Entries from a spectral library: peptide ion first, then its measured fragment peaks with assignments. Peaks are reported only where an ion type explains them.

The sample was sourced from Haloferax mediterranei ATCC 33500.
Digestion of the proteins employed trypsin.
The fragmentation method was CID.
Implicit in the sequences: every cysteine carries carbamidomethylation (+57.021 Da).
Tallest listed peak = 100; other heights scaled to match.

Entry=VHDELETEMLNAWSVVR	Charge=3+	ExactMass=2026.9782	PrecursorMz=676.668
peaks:
{1084.4622, 17} b9
{953.4262, 20} b8
{944.5341, 12} y8
{927.4947, 7} y8-NH3
{831.4449, 20} y7
{828.3830, 6} b14++
{824.3718, 7} b7
{819.8642, 6} b14-NH3++
{814.4081, 6} y7-NH3
{723.3297, 8} b6
{717.4012, 14} y6
{691.8099, 5} b12++
{683.3108, 5} b12-NH3++
{646.3630, 17} y5
{542.7388, 8} b9++
{477.2218, 14} b8++
{468.2002, 15} b8-H2O++
{460.2838, 40} y4
{412.6850, 5} b7++
{373.2589, 14} y3
{323.6864, 7} y5++
{257.1654, 9} y2-NH3
{237.1346, 7} b2
{175.1170, 20} y1
{159.0910, 11} immonium W
{104.0521, 33} immonium M
{102.0538, 23} immonium E
{87.0546, 16} immonium N
{86.0959, 100} immonium L/I
{84.0435, 7} immonium E-H2O
Estimated probability: 99%

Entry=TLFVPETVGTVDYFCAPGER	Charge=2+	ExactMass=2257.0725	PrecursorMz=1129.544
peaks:
{1571.7128, 3} y14
{1569.7609, 2} b14
{1470.6532, 7} y13
{1371.5945, 25} y12
{1314.5736, 6} y11
{1213.5273, 8} y10
{1144.6180, 5} b11
{1121.0251, 7} precursor-NH3++
{1120.5276, 3} precursor-H2O++
{1114.4598, 15} y9
{1022.4885, 8} y18++
{999.4398, 8} y8
{948.9463, 13} y17++
{944.5076, 4} b9
{899.4148, 84} y16++
{890.8937, 9} y16-NH3++
{890.4062, 4} y16-H2O++
{887.4910, 13} b8
{869.4766, 11} b8-H2O
{836.3727, 7} y7
{788.4254, 4} b7
{689.3006, 13} y6
{687.3635, 3} b6
{540.3281, 3} b5-H2O
{529.2784, 6} y5
{461.2750, 41} b4
{458.2380, 30} y4
{433.2775, 15} a4
{427.2200, 6} internal-VPET
{362.2061, 100} b3
{344.1552, 3} y3-NH3
{261.1611, 3} internal-LF
{247.1432, 2} internal-FV
{227.1018, 12} internal-PE
{215.1376, 44} b2
{187.1451, 11} a2
{175.1212, 9} y1
{136.0728, 3} immonium Y
{120.0782, 11} immonium F
{86.0955, 4} immonium L/I
{74.0594, 4} a1
{70.0635, 4} immonium P
Estimated probability: 99%

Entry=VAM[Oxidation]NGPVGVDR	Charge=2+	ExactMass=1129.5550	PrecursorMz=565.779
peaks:
{960.4642, 15} y9
{813.4209, 65} y8
{699.3879, 46} y7
{667.3361, 21} b7-H2O
{642.3578, 32} y6
{586.2747, 17} b6
{557.2668, 100} precursor-NH3++
{545.2972, 17} y5
{471.7248, 32} y9-H2O++
{446.2332, 89} y4
{425.2134, 57} b5-CH4SO
{415.1634, 16} b4-NH3
{290.1494, 15} y2
{171.1123, 81} b2
{143.1176, 98} a2
Estimated probability: 90%

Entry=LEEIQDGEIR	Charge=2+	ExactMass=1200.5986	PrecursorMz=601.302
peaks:
{1088.5186, 7} y9
{959.4789, 40} y8
{830.4265, 19} y7
{717.3435, 28} y6
{700.3220, 6} y6-NH3
{613.3229, 9} b5
{592.7915, 2} precursor-NH3++
{589.2919, 18} y5
{485.2603, 13} b4
{474.2637, 20} y4
{415.7261, 5} y7++
{372.1737, 60} b3
{359.1728, 12} y6++
{344.1819, 3} a3
{288.2011, 10} y2
{259.0898, 7} internal-EE
{244.0938, 6} internal-QD
{243.1338, 100} b2
{215.1369, 90} a2
{175.1173, 42} y1
{86.0951, 52} immonium L/I
Estimated probability: 90%

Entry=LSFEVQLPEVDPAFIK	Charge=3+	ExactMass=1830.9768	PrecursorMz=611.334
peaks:
{1015.5400, 41} y9
{918.4857, 5} y8
{817.4371, 11} b7
{789.4457, 19} y7
{772.4056, 5} y7-NH3
{704.3615, 20} b6
{690.3758, 15} y6
{575.3455, 22} y5
{564.8182, 5} y10++
{508.2745, 99} y9++
{478.2905, 8} y4
{477.2330, 10} b4
{441.1940, 18} internal-PEVD
{357.1756, 9} internal-EVQ
{348.1892, 5} b3
{330.1805, 5} b3-H2O
{277.1153, 10} internal-FE
{261.1591, 8} internal-FI
{229.1159, 8} internal-EV
{228.1350, 13} internal-VQ
{227.0994, 34} internal-PE
{211.1068, 12} internal-EV-H2O
{201.1233, 10} b2
{199.1058, 8} internal-PE-CO
{183.1121, 5} b2-H2O
{173.1279, 18} a2
{169.0957, 6} internal-PA
{147.1118, 19} y1
{129.1028, 36} y1-H2O
{120.0796, 11} immonium F
{101.0693, 12} immonium Q
{86.0947, 100} immonium L/I
{84.0445, 13} immonium E-H2O
{72.0803, 41} immonium V
{70.0640, 30} immonium P
Estimated probability: 99%